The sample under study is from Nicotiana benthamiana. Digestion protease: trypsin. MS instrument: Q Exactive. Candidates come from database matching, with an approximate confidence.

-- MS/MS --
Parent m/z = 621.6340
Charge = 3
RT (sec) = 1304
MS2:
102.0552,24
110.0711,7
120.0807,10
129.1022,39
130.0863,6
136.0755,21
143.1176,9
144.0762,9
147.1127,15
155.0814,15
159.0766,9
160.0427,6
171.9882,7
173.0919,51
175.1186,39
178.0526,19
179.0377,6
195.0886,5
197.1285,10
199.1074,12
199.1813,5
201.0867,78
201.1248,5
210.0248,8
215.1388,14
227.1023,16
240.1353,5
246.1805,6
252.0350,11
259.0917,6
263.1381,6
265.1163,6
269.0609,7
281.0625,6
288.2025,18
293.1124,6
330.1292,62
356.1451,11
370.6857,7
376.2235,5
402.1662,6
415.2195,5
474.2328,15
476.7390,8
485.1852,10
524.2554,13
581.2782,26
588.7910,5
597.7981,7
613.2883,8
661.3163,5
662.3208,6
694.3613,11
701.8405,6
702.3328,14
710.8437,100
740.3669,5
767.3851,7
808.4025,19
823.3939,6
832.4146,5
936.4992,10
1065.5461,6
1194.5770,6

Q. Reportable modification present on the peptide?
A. None.

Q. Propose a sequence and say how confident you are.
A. AEEIPEEEKNLGPHDR (very strong, 99%)

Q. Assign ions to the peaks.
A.
175.1186,y1
524.2554,y4
581.2782,y5
694.3613,y6
808.4025,y7
936.4992,y8
1065.5461,y9
1194.5770,y10
597.7981,y10 2+
662.3208,y11 2+
710.8437,y12 2+
767.3851,y13 2+
201.0867,b2
330.1292,b3
588.7910,y10-H2O 2+
701.8405,y12-H2O 2+
702.3328,y12-NH3 2+
823.3939,y14-NH3 2+
661.3163,b12-H2O 2+
173.0919,a2
155.0814,GP internal
199.1074,PE-CO internal
227.1023,PE internal
259.0917,EE internal
356.1451,PEE internal
485.1852,PEEE internal
102.0552,Imm-E
110.0711,Imm-H

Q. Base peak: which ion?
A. m/z 710.8437 corresponds to y12 2+, i.e. the last 12 residues (PEEEKNLGPHDR), charge 2+.

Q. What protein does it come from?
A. ubiquitinyl hydrolase 1 (LOC104242015, A0A1U7XTC5, Nicotiana sylvestris), residues 986 to 1001; it is shared, with other genes numbering 8.